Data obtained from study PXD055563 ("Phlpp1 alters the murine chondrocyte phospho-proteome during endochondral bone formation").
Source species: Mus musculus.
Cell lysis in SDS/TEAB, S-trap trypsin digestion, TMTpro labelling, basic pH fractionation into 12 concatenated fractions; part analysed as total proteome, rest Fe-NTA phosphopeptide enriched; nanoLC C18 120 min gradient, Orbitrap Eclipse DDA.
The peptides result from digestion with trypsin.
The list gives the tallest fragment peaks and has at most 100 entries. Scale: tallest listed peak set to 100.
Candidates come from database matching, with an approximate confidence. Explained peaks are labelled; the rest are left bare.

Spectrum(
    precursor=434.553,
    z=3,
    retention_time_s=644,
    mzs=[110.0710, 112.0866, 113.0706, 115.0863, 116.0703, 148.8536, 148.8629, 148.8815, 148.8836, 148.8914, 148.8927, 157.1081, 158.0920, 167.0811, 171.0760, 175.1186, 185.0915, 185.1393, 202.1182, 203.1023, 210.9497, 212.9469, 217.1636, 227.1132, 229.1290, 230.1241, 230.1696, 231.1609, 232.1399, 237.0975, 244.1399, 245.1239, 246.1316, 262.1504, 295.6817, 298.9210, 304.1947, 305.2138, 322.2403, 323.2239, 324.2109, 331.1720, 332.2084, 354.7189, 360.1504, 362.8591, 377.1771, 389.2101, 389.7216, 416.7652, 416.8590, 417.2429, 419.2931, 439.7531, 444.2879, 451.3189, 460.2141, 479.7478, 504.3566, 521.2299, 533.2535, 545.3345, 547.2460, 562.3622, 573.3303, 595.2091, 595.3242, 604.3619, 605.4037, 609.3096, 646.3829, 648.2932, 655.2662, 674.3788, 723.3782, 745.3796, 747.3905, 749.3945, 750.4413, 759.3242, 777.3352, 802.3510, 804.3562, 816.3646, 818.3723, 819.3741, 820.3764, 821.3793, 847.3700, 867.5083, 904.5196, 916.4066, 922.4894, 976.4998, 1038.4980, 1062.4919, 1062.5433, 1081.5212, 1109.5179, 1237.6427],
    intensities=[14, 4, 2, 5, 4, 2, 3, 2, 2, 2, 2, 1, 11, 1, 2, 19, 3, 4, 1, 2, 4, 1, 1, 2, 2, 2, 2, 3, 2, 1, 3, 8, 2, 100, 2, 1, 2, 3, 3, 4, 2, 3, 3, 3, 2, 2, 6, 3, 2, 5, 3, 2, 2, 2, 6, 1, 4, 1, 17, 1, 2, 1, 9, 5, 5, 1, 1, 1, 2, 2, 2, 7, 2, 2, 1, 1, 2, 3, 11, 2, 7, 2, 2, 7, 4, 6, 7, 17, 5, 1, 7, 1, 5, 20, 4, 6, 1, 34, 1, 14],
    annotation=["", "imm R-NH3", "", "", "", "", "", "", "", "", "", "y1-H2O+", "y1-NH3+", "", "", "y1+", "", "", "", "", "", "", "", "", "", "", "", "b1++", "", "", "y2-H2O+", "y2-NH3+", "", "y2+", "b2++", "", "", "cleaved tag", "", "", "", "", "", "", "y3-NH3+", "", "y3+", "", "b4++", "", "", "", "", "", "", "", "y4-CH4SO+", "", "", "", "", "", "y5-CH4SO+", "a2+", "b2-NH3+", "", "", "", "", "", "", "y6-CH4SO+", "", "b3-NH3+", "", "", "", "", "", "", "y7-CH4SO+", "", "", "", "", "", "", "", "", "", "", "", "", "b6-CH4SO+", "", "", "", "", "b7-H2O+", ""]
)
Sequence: (tmtpro)-RETSM(ox)DSR (near certain)
Calculated monoisotopic mass: 1300.6366 Da; Explained intensity: 43%; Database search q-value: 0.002; Species: Mus musculus; Order taken from the database: T3-S4